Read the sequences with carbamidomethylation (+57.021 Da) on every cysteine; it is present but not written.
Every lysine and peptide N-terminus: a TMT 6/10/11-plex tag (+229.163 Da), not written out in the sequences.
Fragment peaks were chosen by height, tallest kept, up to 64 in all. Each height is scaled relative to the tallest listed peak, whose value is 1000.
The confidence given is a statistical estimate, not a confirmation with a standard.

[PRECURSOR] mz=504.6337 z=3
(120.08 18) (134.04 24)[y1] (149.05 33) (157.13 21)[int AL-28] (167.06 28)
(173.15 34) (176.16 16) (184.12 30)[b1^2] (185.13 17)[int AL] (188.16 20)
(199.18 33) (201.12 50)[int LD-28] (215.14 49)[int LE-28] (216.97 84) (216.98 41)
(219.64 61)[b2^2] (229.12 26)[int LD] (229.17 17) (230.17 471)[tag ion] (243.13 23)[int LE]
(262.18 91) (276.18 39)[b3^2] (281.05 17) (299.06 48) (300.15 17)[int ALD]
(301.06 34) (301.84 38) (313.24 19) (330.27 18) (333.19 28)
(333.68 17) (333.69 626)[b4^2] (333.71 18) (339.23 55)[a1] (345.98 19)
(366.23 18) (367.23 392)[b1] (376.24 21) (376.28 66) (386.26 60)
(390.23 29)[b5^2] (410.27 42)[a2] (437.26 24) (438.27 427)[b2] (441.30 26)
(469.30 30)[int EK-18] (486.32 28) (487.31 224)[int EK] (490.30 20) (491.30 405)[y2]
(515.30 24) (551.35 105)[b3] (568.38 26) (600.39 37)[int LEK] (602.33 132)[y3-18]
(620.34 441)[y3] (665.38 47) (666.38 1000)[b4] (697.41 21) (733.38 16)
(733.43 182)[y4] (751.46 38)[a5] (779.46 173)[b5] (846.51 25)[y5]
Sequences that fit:
1. HALDLLEKD: secure
Calculated mass: 1510.8761 Da
Precursor error: +2.1 ppm
Backbone bonds with an ion: 8 of 8
Protein: Hemocyanin type 1 (A0A7R6RYX0)
Residues: 872-880

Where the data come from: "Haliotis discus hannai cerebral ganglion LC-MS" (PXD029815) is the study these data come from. The sample is from Haliotis discus hannai. Sample conditions: run type: fraction series; material: cerebral ganglion; time of day: 00:00 (group D) and 12:00 (group L) mixed in TMT set. Digestion enzyme: trypsin. Acquired on LTQ FT with HCD.